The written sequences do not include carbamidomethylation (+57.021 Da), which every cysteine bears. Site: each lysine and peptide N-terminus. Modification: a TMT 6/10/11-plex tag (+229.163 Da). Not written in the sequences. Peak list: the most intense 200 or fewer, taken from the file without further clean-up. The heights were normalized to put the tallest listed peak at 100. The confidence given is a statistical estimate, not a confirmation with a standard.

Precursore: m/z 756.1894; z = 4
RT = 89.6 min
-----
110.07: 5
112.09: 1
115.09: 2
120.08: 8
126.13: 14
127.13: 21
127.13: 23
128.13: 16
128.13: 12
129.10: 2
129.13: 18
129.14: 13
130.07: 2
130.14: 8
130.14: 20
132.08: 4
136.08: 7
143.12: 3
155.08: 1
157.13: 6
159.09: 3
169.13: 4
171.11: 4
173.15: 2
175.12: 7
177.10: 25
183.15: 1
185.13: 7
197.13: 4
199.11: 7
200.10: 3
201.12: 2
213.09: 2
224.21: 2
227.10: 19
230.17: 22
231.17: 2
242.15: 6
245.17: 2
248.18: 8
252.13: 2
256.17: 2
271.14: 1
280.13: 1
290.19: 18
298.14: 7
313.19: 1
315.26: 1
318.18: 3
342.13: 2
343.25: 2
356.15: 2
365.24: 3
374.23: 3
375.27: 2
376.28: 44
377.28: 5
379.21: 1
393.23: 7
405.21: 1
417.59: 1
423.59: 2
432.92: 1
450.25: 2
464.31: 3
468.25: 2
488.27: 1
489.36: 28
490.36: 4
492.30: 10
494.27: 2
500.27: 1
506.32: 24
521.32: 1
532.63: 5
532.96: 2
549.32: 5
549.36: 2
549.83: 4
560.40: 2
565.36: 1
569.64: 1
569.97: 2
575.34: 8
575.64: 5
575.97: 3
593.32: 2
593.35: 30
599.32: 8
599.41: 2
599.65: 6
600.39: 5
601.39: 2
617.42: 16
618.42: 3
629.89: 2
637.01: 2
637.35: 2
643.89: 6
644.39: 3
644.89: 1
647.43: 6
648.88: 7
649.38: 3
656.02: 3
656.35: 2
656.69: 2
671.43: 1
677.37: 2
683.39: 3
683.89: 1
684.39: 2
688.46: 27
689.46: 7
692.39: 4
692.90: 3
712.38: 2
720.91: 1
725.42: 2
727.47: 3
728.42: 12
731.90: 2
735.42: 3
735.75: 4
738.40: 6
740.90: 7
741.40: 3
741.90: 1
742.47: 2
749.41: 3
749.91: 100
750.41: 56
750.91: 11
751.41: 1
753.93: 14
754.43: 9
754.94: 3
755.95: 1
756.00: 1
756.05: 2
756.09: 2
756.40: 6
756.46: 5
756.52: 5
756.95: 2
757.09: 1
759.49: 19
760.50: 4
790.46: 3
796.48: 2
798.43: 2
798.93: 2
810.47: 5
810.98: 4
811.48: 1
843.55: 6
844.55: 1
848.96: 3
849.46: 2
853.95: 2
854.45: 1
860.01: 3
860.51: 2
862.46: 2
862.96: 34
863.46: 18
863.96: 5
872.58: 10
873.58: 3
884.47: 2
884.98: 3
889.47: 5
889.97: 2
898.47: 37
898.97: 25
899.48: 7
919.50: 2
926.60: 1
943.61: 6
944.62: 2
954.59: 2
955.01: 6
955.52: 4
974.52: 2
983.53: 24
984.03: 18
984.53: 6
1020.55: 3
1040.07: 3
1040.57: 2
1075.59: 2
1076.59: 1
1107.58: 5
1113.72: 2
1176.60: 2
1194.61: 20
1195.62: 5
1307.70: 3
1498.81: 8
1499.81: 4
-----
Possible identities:
  LLRDQVSGPTSDPEALGLALAAQLK (prob. 0.99)
Mods: only the fixed ones | Elemental formula: C128[13C]8H231N33[15N]2O41 | Theoretical neutral mass: 3020.7276 Da | Share of listed intensity explained: 65% | Bonds covered: 19 of 24 | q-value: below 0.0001 | Residues the ladder does not order: L2-D4, Q5-V6, G8-T10
Fragment annotation:
- 749.91: b12^2+
- 750.41: b12^2+ iso1
- 376.28: y1
- 898.47: b15^2+
- 862.96: b14^2+
- 489.36: y2
- 688.46: y4
- 898.97: b15^2+ iso1
- 983.53: b17^2+
- 127.13: reporter
- 230.17: tag ion
- 127.13: reporter
- 130.14: reporter
- 227.10: int. PE
- 759.49: y5
- 863.46: b14^2+ iso1
- 984.03: b17^2+ iso1
- 129.13: reporter
- 128.13: reporter
- 617.42: y3
- 126.13: reporter
- 129.14: reporter
- 128.13: reporter
- 750.91: b12^2+ iso2
- 872.58: y6
- 130.14: reporter
- 1498.81: b12
- 185.13: int. AL
- 648.88: b10^2+
- 740.90: b12-18^2+
- 199.11: int. PT
- 298.14: int. PEA
- 899.48: b15^2+ iso2
- 689.46: y4 iso1
- 943.61: y7
- 242.15: int. QL
- 955.01: b16^2+
- 984.53: b17^2+ iso2
- 157.13: int. AL-28
- 600.39: y3-17
- 377.28: y1 iso1
- 863.96: b14^2+ iso2
- 889.47: b15-18^2+
- 760.50: y5 iso1
- 171.11: int. LG
- 692.39: b11^2+
- 490.36: y2 iso1
- 955.52: b16^2+ iso1
- 1499.81: b12 iso1
- 618.42: y3 iso1
- 683.39: b11-18^2+
- 143.12: int. LG-28
- 741.40: b12-18^2+ iso1
- 649.38: b10^2+ iso1
- 1040.07: b18^2+
- 727.47: b4
- 692.90: b11^2+ iso1
- 200.10: int. AQ
- 873.58: y6 iso1
- 1113.72: y9
- 1075.59: b19^2+
- 343.25: b1
- 599.41: y3-18
- 798.43: b13^2+
- 256.17: int. ALA
- 468.25: int. PEALG
- 684.39: b11-18^2+ iso2
- 853.95: b14-18^2+
- 954.59: b6
- 742.47: y5-17
- 342.13: int. DPE
- 944.62: y7 iso1
- 974.52: b17-18^2+
- 798.93: b13^2+ iso1
- 889.97: b15-18^2+ iso1
- 231.17: tag ion iso1
- 1040.57: b18^2+ iso1
- 213.09: int. DP
- 601.39: y3-17 iso1
- 741.90: b12-18^2+ iso2
- 280.13: int. PEA-18
- 926.60: a6
- 521.32: b7^2+
- 155.08: int. GP
- 854.45: b14-18^2+ iso1
- 271.14: int. AAQ
- 683.89: b11-18^2+ iso1
- 671.43: y4-17
- 112.09: R-17 immonium
- 313.19: int. AQL
- 315.26: a1
- 751.41: b12^2+ iso3

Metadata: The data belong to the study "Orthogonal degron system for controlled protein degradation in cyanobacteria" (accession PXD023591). The sample analysed here came from Synechococcus elongatus PCC 7942 = FACHB-805. Sample conditions: strain: PCC 7942; method: TMT labelling, nanoLC-MS/MS Q Exactive HF-X, HCD DDA; mixed conditions: uninduced, 2 h induced, 4 h induced degron system (3 replicates each). Enzymatic digestion was performed using trypsin.